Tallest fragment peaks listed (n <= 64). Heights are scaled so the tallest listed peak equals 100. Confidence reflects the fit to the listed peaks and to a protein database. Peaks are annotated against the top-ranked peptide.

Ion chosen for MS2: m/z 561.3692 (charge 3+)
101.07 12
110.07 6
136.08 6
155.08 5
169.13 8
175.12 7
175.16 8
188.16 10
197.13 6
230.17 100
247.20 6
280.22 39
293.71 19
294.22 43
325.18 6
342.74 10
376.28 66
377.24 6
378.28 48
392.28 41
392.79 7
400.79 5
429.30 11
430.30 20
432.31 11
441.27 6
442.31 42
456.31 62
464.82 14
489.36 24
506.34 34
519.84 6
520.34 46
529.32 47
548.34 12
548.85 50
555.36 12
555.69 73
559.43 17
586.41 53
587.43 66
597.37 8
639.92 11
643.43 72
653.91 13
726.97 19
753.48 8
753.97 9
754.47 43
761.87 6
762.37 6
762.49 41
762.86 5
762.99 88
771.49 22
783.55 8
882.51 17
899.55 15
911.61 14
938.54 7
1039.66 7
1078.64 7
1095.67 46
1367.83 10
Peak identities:
* 230.17 = cleaved tag
* 555.69 = parent-NH3+++
* 643.43 = y4
* 376.28 = y1
* 587.43 = b1
* 456.31 = b4++
* 586.41 = y3
* 548.85 = b6++
* 520.34 = b5++
* 1095.67 = y8
* 294.22 = b1++
* 754.47 = y5-NH3
* 392.28 = b3++
* 489.36 = y2
* 771.49 = y5
* 293.71 = y3++
* 559.43 = a1
* 899.55 = y6
* 911.61 = b4
* 653.91 = b8++
* 548.34 = y8++
* 101.07 = imm(Q)
* 555.36 = parent-H2O+++
* 342.74 = b2++
* 783.55 = b3
* 169.13 = int. PV-CO
* 597.37 = b7++
* 1078.64 = y8-NH3
* 1039.66 = b5
* 325.18 = int. PVQ
* 197.13 = int. PV
* 155.08 = int. GP
Proposed sequence: [+229.1629]-K[+229.1629]PVQQGPLK[+229.1629], 99%
Elemental formula: C69[13C]12H139N16[15N]3O18 | Calculated mass: 1681.0859 Da | Matched intensity: 64% | Precursor neutral mass: 1681.086 Da | Order not fixed by the main ion series: none

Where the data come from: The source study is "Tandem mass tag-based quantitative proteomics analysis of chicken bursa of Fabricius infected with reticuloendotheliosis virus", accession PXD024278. Sample origin: Gallus gallus. The study examines how reticuloendotheliosis virus infection changes the proteome of the chicken bursa of Fabricius over time. Uninfected control chickens were compared with chickens 7, 14, 21 and 28 days after intraperitoneal infection, three chickens per group, using TMT labelling with all groups pooled in each multiplexed set. The digest was prepared with trypsin. Instrument = Q Exactive Plus; fragmentation = HCD.